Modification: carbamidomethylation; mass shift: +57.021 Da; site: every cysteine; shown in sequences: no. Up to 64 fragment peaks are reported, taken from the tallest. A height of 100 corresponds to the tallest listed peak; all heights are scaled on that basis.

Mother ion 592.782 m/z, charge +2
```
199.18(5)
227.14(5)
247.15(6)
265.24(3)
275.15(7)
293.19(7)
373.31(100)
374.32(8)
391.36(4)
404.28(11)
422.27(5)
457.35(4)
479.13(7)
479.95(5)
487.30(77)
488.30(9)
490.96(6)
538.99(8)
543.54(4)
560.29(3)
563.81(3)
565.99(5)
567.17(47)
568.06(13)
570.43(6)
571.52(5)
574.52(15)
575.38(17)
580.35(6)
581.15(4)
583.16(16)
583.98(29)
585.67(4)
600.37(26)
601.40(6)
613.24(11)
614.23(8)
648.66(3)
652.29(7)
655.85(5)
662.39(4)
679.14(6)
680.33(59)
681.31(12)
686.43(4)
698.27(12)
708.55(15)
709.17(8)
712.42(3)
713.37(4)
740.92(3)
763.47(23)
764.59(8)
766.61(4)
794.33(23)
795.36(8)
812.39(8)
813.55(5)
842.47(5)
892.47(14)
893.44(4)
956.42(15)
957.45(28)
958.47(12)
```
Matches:
1. EYEYLNPTR (almost certain)
Mods: none; Theoretical neutral mass: 1183.5510 Da; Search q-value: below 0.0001; Neutral mass: 1183.549 Da; Order taken from the database: E1-Y2, P7-R9
Fragment assignments: a2 at 265.24 | b2-H2O at 275.15 | b2 at 293.19 | y3 at 373.31 | y3 isotope at 374.32 | b3-H2O at 404.28 | b3 at 422.27 | y4 at 487.30 | y4 isotope at 488.30 | b4-H2O at 567.17 | b4-H2O isotope at 568.06 | parent-H2O++ at 583.98 | y5 at 600.37 | y5 isotope at 601.40 | b5-H2O at 680.33 | b5-H2O isotope at 681.31 | b5 at 698.27 | y6 at 763.47 | y6 isotope at 764.59 | b6-H2O at 794.33 | b6 at 812.39 | b6 isotope at 813.55 | y7 at 892.47 | y7 isotope at 893.44

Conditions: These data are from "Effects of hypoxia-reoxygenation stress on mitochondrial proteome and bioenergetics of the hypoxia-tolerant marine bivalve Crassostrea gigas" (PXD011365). Species sampled: Magallana gigas. Sample details: material: gill mitochondria; extract: phosphoprotein-enriched mitochondrial proteins. The digestion used trypsin. Fragment masses are of low resolution, good to about 0.5 m/z.